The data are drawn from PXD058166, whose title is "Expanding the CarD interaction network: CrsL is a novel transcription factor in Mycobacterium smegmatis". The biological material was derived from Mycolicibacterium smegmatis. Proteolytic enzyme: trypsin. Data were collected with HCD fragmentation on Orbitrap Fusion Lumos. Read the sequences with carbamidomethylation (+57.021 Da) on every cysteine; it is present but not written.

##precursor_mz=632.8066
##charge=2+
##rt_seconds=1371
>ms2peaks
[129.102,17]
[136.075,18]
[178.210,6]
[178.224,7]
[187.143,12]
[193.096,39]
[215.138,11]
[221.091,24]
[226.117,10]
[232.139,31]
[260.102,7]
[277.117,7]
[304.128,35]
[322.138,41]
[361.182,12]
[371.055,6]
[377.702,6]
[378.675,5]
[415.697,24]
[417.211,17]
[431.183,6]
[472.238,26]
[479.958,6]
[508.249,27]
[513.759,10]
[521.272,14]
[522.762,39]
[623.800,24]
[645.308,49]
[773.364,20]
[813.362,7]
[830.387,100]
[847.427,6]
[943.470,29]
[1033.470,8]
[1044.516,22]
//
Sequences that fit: {"GYTLGQHFEGR": "secure"}
Elemental formula: C56H81N17O17
Theoretical neutral mass: 1263.5996 Da
Mass error: -0.8 ppm
Explained intensity: 88%
Bonds covered: 8 of 10
Source protein: Pyruvate dehydrogenase E1 component (aceE, A0R0B0)
Organism: Mycolicibacterium smegmatis
Measured neutral mass: 1263.599 Da
Peak annotations: y2 = 232.139 | y3 = 361.182 | y4 = 508.249 | y5 = 645.308 | y6 = 773.364 | y7 = 830.387 | y7²⁺ = 415.697 | y8 = 943.470 | y8²⁺ = 472.238 | y9 = 1044.516 | y9²⁺ = 522.762 | b2 = 221.091 | b3 = 322.138 | b9 = 1033.470 | y6-NH3²⁺ = 378.675 | y7-NH3 = 813.362 | y9-H2O²⁺ = 513.759 | b3-H2O = 304.128 | b4-H2O = 417.211 | a2 = 193.096 | prec-H2O²⁺ = 623.800 | internal TL-CO = 187.143 | internal TL = 215.138 | internal FE = 277.117 | Imm-Y = 136.075